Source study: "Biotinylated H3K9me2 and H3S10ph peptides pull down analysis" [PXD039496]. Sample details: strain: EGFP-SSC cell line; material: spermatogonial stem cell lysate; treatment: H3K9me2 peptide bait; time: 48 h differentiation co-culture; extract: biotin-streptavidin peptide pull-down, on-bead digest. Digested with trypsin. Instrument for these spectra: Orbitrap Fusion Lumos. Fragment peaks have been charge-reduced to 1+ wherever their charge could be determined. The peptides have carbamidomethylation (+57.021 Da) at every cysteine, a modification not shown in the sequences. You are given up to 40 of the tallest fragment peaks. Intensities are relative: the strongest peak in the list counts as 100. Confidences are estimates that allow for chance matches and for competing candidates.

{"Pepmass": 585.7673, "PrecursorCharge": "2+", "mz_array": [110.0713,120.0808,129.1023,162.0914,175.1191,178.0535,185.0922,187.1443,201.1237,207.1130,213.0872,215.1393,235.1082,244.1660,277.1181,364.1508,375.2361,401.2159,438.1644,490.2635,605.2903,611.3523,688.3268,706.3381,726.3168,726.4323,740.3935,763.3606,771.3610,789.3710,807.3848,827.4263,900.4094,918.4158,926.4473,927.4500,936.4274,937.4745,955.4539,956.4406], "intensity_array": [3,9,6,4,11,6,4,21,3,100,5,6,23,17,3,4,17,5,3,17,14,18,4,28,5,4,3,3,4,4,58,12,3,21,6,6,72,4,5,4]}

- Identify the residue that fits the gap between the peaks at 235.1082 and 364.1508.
  Measured gap 129.0426 versus residue mass 129.0426: a match to glutamate (E).

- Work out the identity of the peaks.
  120.0808  immonium F
175.1191  y1+
201.1237  internal SL
207.1130  a2+
235.1082  b2+
277.1181  internal FE
364.1508  b3+
375.2361  y3+
490.2635  y4+
605.2903  y5+
688.3268  y6-H2O+
706.3381  y6+
789.3710  y7-H2O+
807.3848  y7+
918.4158  y8-H2O+
936.4274  y8+

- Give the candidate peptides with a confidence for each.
  SFETTDDSLR [99%]

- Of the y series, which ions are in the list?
  y1, y3, y4, y5, y6, y7 and y8.

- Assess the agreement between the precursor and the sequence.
  Compared with the calculated m/z (585.7673), the error amounts to 0.0 ppm.